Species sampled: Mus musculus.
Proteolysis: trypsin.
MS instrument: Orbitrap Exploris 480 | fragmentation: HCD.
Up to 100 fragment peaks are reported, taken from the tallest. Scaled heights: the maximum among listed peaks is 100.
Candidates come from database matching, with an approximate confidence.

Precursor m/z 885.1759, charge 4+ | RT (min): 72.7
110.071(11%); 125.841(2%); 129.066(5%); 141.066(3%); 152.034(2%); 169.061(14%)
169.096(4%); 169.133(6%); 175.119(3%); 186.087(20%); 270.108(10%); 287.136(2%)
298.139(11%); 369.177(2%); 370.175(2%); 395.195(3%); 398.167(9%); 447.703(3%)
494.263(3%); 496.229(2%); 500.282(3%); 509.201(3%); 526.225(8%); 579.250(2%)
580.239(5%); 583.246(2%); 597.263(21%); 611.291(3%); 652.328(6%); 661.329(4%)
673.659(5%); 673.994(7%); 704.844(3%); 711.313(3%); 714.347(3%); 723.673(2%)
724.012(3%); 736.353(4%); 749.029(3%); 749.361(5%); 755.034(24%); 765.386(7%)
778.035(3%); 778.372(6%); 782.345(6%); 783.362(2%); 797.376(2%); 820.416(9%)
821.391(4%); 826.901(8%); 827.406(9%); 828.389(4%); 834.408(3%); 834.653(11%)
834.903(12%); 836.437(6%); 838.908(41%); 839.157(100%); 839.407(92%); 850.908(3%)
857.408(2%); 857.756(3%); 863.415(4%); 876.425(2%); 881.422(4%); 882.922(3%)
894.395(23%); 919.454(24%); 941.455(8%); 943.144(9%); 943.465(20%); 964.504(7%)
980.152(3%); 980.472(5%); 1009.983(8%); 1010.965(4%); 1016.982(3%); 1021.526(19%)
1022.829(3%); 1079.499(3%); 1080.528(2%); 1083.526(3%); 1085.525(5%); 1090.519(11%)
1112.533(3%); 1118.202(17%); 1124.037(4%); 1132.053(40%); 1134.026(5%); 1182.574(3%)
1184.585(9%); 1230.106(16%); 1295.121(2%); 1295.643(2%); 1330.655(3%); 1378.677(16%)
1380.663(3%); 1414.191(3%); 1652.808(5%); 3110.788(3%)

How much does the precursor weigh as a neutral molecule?
3536.674 Da, found by subtracting 1.00728 from the m/z and multiplying the difference by 4.

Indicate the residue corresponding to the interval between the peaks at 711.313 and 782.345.
A residue mass of 71.037, that of alanine (A), matches the observed gap of 71.032.

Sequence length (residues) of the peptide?
Number of residues: 32.

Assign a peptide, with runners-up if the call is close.
GQPGDQQAPAEPVPFHTQPFSHYGQALC[Carbamidomethyl]VAFR
Est. probability: 0.99

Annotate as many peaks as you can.
175.119 (y1), 652.328 (y5), 836.437 (y7), 964.504 (y8), 1021.526 (y9), 1184.585 (y10), 661.329 (y11 2+), 704.844 (y12 2+), 778.372 (y13 2+), 1652.808 (y14), 826.901 (y14 2+), 941.455 (y16 2+), 1009.983 (y17 2+), 673.659 (y17 3+), 1083.526 (y18 2+), 1132.053 (y19 2+), 755.034 (y19 3+), 1230.106 (y21 2+), 820.416 (y21 3+), 863.415 (y22 3+), 1378.677 (y24 2+), 919.454 (y24 3+), 1414.191 (y25 2+), 943.144 (y25 3+), 1118.202 (y30 3+), 838.908 (y30 4+), 186.087 (b2), 583.246 (b6), 711.313 (b7), 782.345 (b8), 169.061 (b2-NH3), 270.108 (PGD internal), 298.139 (PAE internal), 369.177 (APAE internal), 395.195 (PAEP internal), 398.167 (QPGD internal), 494.263 (PAEPV internal), 526.225 (PGDQQ internal), 597.263 (PGDQQA internal), 611.291 (PFHTQ internal), 110.071 (imm H), 673.994 (y17 3+ isotope), 827.406 (y14 2+ isotope), 839.157 (y30 4+ isotope), 839.407 (y30 4+ 2nd isotope)